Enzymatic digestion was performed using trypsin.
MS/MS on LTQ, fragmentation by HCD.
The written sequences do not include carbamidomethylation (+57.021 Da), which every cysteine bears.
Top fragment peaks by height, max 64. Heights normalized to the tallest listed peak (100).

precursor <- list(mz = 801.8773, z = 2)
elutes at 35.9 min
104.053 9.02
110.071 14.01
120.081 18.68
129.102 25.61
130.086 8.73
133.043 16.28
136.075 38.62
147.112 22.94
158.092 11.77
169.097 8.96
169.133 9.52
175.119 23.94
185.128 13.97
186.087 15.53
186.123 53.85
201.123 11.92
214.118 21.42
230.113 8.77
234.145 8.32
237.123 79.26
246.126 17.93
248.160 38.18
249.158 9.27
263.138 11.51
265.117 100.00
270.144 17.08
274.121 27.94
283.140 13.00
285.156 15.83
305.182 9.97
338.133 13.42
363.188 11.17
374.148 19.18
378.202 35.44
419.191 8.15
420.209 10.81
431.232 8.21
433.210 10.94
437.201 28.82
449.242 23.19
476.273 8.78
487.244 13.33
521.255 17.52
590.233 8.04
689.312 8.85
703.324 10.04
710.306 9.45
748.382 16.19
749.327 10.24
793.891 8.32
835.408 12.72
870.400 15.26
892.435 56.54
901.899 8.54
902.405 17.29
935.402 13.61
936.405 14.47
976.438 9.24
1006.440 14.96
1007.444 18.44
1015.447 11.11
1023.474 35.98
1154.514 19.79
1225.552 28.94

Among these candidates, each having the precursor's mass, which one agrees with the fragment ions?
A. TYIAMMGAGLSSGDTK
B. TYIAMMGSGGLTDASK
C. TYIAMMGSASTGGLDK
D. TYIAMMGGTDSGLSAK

Final answer: B, TYIAMMGSGGLTDASK. Series b and y, matched ions: 12 for A, 14 for B, 10 for C and 10 for D.

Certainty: 99%
Explained peaks:
M immonium 104.053
y1-H2O 129.102
y1-NH3 130.086
Y immonium 136.075
y1 147.112
int(IA) 185.128
y2 234.145
a2 237.123
b2 265.117
y3 305.182
b3 378.202
y4 420.209
b4-H2O 431.232
b4 449.242
y5 521.255
y8 748.382
y9 835.408
y10 892.435
y11-NH3 1006.440
y11-NH3 M+1 1007.444
y11 1023.474
y12 1154.514
y13 1225.552